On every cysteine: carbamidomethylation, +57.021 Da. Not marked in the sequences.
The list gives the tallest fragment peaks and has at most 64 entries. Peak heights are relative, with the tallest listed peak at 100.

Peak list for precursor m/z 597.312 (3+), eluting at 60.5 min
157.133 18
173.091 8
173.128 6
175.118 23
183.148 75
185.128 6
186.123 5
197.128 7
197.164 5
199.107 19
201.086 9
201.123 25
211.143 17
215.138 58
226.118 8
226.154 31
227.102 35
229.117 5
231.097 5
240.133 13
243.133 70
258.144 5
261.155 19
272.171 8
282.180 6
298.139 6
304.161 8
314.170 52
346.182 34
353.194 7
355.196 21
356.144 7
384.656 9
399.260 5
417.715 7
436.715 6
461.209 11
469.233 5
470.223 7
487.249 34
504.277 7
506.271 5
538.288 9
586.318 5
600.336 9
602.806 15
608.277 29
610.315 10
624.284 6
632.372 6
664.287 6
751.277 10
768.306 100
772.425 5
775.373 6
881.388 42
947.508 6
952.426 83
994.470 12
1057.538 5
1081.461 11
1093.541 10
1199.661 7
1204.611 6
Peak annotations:
- 261.155: y(2) +KN
- 487.249: y(4) +PE
- 586.318: y(5) +V
- 211.143: b(2) +PI
- 282.180: b(3) +A
- 417.715: b(7)^2+
- 947.508: b(8) +L
- 538.288: b(9)^2+ +Q
- 1204.611: b(10) +E
- 602.806: b(10)^2+
- 470.223: y(4)-NH3
- 183.148: a(2)
Ranking:
#1 PIAQWHTLQEVPEKN (98%)
Chemical formula: C81H124N22O24; Matched intensity: 18%

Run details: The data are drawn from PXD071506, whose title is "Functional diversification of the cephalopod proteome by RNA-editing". Organisms in this study: Homo sapiens and Doryteuthis pealeii. Proteins were proteolysed with trypsin. Mass spectrometer Orbitrap Exploris 480, fragmentation HCD.